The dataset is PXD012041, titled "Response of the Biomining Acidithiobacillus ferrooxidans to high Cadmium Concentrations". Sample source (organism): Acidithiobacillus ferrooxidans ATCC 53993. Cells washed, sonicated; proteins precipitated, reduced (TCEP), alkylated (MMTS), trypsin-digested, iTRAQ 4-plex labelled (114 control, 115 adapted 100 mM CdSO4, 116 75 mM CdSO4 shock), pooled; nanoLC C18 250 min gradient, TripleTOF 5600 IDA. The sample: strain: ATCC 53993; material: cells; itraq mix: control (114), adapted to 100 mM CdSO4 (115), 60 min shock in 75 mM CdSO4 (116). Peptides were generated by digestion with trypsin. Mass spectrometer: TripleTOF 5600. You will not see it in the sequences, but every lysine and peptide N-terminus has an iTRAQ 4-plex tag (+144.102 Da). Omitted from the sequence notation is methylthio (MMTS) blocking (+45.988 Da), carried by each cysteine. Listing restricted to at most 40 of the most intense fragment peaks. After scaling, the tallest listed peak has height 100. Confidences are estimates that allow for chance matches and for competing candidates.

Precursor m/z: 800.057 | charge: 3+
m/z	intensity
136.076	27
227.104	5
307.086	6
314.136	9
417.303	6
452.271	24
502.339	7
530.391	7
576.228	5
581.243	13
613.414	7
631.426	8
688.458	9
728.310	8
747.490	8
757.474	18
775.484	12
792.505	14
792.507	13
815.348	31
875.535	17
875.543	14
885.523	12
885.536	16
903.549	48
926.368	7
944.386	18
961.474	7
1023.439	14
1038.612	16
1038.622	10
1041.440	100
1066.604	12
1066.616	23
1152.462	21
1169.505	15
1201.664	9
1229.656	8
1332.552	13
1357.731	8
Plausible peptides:
#1 KLTGSQYYQPESFGSLCR (prob. 99%)
Elemental formula: C100[13C]6H164N26[15N]2O31S2; Bonds covered: 13 of 17; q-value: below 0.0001; Order taken from the database: G14-R18
Fragment assignments: 1041.440 [y9+], 903.549 [b6+], 815.348 [y7+], 136.076 [immonium Y], 452.271 [b6++], 1066.616 [b7+], 1152.462 [y10-NH3+], 944.386 [y8+], 757.474 [b5-H2O+], 885.536 [b6-H2O+], 1038.612 [a7+], 1169.505 [y10+], 875.543 [a6+], 1023.439 [y9-H2O+], 581.243 [y5+], 1332.552 [y11+], 775.484 [b5+], 1201.664 [a8+], 688.458 [b4+], 728.310 [y6+], 1229.656 [b8+], 747.490 [a5+], 631.426 [b3+], 1357.731 [b9+], 926.368 [y8-H2O+], 530.391 [b2+], 613.414 [b3-H2O+], 417.303 [b1+], 307.086 [y2-NH3+]